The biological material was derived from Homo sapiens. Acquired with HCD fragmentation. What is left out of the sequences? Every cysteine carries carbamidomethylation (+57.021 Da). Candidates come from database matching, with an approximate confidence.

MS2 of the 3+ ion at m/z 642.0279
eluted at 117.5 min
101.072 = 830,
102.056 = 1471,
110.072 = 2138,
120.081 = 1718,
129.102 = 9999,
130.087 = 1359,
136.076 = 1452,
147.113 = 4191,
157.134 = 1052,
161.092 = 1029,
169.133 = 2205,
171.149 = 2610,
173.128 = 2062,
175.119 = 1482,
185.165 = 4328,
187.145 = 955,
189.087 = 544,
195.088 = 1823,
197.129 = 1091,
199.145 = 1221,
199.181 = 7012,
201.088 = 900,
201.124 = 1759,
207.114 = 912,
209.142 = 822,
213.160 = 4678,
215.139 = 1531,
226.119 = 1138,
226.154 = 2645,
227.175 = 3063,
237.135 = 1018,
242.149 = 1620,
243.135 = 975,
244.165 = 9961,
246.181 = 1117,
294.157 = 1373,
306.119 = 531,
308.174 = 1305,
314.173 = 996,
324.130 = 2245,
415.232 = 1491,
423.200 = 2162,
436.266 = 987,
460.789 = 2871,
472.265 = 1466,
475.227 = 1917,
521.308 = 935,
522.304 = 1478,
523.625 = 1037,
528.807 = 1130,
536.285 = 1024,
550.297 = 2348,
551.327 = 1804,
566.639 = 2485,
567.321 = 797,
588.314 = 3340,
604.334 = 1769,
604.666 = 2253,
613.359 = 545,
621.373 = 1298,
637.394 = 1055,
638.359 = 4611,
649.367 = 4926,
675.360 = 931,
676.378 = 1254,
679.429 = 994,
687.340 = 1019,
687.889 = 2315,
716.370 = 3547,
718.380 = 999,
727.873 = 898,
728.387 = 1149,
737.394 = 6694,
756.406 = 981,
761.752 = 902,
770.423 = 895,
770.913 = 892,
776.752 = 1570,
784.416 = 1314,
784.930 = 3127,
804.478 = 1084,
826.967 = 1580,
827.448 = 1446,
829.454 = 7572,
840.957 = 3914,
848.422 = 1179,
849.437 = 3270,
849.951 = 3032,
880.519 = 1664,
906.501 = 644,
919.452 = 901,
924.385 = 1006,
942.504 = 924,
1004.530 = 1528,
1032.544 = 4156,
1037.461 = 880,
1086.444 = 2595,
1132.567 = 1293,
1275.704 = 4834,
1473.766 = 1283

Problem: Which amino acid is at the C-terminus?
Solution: K, lysine.

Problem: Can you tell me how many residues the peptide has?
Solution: The peptide has 18 residues.

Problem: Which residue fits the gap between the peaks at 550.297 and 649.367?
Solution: Difference 99.070, in line with valine (V) (residue mass 99.068).

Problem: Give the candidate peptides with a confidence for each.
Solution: LLEGHVPEEAGLKGHLPK (0.99)

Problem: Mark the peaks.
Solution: 129.102 = y1-H2O | 244.165 = y2 | 199.181 = a2 | 649.367 = b6 | 1275.704 = y12 | 638.359 = y12(2+) | 147.113 = y1 | 840.957 = b16(2+) | 784.930 = y15(2+) | 227.175 = b2 | 460.789 = y9(2+) | 226.154 = y2-H2O | 566.639 = y16(3+) | 550.297 = b5 | 687.889 = y13(2+) | 604.666 = y17(3+) 13C | 324.130 = int(EGH) | 423.200 = int(EGHV) | 110.072 = imm(H) | 551.327 = y5 | 604.334 = y17(3+) | 242.149 = int(AGL) | 522.304 = a5 | 102.056 = imm(E) | 294.157 = int(GHV) | 130.087 = y1-NH3 | 784.416 = b15(2+) | 308.174 = int(GHL) | 621.373 = a6 | 1132.567 = b11 | 523.625 = y15(3+) | 679.429 = y6 | 436.266 = int(LKGH) | 306.119 = int(EGH-H2O)